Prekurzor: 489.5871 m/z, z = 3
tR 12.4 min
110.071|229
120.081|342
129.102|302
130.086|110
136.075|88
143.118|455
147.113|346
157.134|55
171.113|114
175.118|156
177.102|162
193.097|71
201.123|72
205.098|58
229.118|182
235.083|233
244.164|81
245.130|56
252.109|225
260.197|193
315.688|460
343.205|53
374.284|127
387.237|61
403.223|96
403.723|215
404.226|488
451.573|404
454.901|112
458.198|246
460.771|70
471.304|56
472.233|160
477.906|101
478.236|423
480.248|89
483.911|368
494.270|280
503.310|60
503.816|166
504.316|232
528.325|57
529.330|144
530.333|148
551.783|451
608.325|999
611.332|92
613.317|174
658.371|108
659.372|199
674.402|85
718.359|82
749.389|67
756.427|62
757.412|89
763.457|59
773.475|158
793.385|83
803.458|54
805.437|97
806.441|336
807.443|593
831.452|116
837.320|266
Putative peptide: NHLDQAREQLSR (confidence 90%)
Modified residues: none
Theoretical neutral mass: 1465.7386 Da
Mass error: +0.6 ppm
Share of listed intensity explained: 27%
Backbone bonds with an ion: 5 of 11
Residues whose order the peaks leave open: Q5-S11
Peak annotations: 175.118 -> y1 | 494.270 -> y8^2 | 551.783 -> y9^2 | 608.325 -> y10^2 | 451.573 -> y11^3 | 252.109 -> b2 | 235.083 -> b2-NH3 | 483.911 -> prec-NH3^3 | 110.071 -> imm. H

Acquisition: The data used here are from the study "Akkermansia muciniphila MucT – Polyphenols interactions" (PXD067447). The sample is from Akkermansia muciniphila ATCC BAA-835. Recorded for this sample: strain: MucT (ATCC BAA-835); material: cells; medium: basal medium; treatment: vehicle control; time: 12 h. Digestion of the proteins employed trypsin. Precursors were fragmented using HCD; instrument: Orbitrap Exploris 480.